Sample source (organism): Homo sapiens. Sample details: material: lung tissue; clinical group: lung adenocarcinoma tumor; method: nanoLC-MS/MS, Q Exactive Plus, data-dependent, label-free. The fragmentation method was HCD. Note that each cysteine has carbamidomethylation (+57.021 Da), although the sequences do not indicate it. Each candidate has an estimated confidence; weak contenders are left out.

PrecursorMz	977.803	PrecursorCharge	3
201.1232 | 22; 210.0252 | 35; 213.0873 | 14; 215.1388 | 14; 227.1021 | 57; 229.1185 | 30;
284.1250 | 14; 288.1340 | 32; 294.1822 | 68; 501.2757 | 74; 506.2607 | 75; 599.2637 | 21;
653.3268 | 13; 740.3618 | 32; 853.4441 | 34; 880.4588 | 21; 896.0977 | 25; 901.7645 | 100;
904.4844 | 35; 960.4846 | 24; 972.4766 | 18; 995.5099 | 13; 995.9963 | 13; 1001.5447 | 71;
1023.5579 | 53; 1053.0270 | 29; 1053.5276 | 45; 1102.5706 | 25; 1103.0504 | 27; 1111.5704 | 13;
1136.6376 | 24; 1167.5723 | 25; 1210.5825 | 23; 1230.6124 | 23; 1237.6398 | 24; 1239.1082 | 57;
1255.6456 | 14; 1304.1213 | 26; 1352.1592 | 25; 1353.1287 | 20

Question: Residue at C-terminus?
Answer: Residue: lysine (K).

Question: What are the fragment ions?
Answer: 201.12 (a2), 213.09 (DP internal), 227.10 (PE internal), 229.12 (b2), 284.13 (PEG internal), 294.18 (y2), 506.26 (y4), 599.26 (b6), 653.33 (y5), 740.36 (y6), 853.44 (y7), 880.46 (y15++), 901.76 (y24+++), 995.51 (y17++), 1023.56 (y9), 1053.03 (y18++), 1053.53 (y18++ M+1), 1102.57 (y19++), 1136.64 (y10), 1210.58 (y21++), 1239.11 (y22++), 1352.16 (y24++)

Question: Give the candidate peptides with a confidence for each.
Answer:
* IDPEGSEVDMVEEIDHIGIISFPDFK - 0.99